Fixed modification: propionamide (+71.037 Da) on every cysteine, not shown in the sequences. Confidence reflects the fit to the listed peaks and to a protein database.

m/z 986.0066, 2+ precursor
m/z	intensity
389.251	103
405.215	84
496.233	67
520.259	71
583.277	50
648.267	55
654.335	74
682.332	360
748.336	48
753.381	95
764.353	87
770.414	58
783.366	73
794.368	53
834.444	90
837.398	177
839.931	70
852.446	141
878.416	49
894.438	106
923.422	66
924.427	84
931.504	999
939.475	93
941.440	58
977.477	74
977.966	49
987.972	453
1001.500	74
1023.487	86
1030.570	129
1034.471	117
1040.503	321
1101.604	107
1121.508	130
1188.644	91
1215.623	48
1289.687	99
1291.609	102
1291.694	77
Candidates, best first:
  YIQNYTSAVPGTCLTIR [confident]
Elemental formula: C87H139N23O27S
Explained intensity: 46%
Protein match: Sorting nexin-27 (SNX27, Q96L92)
Taxon: Homo sapiens
Neutral mass: 1969.999 Da
Order not fixed by the main ion series: Y1-Q3, N4-Y5, G11-L14, T15-R17
Explained peaks:
389.251	103	y3
405.215	84	b3
496.233	67	none
520.259	71	none
583.277	50	none
648.267	55	none
654.335	74	none
682.332	360	none
748.336	48	none
753.381	95	none
764.353	87	none
770.414	58	none
783.366	73	b6
794.368	53	none
834.444	90	y7
837.398	177	none
839.931	70	none
852.446	141	none
878.416	49	none
894.438	106	none
923.422	66	b8-H2O
924.427	84	none
931.504	999	y8
939.475	93	none
941.440	58	b8
977.477	74	p-NH3++
977.966	49	none
987.972	453	none
1001.500	74	none
1023.487	86	b9-NH3
1030.570	129	y9
1034.471	117	none
1040.503	321	b9
1101.604	107	y10
1121.508	130	none
1188.644	91	y11
1215.623	48	none
1289.687	99	y12
1291.609	102	none
1291.694	77	none

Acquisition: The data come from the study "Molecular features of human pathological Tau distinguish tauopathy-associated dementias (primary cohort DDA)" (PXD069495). Sample from Homo sapiens. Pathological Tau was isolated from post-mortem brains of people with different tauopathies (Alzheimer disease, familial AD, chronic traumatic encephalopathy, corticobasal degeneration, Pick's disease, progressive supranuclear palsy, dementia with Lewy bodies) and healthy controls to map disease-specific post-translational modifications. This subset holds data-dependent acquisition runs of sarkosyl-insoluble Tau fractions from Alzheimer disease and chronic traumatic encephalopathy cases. Recorded for this sample: material: cerebral cortex; clinical group: chronic traumatic encephalopathy; extract: sarkosyl-insoluble fraction. The protein sample was treated with trypsin for digestion. Instrument: timsTOF Pro.